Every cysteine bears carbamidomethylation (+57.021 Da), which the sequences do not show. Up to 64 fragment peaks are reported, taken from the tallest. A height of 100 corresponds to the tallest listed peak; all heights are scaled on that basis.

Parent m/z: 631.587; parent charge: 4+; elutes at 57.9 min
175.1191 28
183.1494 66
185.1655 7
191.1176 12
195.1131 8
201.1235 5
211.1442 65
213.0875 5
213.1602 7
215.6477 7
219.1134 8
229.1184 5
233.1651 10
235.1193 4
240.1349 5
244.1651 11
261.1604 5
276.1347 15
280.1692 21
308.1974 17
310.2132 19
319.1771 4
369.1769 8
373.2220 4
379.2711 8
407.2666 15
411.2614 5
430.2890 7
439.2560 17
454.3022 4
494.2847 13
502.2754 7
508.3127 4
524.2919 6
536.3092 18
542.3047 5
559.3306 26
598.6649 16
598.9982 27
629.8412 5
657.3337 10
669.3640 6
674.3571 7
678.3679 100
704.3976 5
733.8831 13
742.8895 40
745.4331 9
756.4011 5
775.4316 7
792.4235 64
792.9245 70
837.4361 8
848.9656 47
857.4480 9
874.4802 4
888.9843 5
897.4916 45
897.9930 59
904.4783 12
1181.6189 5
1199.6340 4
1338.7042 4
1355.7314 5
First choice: FAGAFLFDTPHYGIAVAPGHPIPK
Chance of being right: 60%
Could also be: n/a
Observed mass: 2522.319 Da
What each peak is: 191.1176: a2 | 219.1134: b2 | 244.1651: y2 | 276.1347: b3 | 373.2220: y7^2 | 454.3022: y4 | 745.4331: y7

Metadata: Derived from Streptomyces peucetius subsp. caesius. Protein cleavage by trypsin. Note that the data were acquired on Q Exactive HF with HCD fragmentation.